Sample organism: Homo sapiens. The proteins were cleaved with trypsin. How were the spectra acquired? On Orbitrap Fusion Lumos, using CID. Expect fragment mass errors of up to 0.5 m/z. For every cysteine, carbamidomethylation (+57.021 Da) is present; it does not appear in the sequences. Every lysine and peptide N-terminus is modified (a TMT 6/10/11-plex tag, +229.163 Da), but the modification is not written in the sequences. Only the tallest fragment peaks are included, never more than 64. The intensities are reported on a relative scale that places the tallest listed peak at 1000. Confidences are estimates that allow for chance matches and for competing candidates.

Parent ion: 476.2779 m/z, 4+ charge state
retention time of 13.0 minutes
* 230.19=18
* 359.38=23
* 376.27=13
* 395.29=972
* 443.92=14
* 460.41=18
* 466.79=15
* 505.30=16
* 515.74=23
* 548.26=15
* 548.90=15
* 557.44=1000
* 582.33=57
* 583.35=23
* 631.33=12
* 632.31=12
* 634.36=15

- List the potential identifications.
  - SKDPPREEEK | 99%

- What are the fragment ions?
  359.38 (y1-NH3+), 395.29 (b3++), 557.44 (y7++)

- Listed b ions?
  b3.

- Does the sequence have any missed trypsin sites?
  Total missed: 2 (after K2 and R6).

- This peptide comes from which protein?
  Splicing factor, suppressor of white-apricot homolog (SFSWAP, Q12872), residues 745 to 754.

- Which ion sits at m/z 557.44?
  m/z 557.44 represents y7++, namely the last 7 residues (PPREEEK), charge 2+.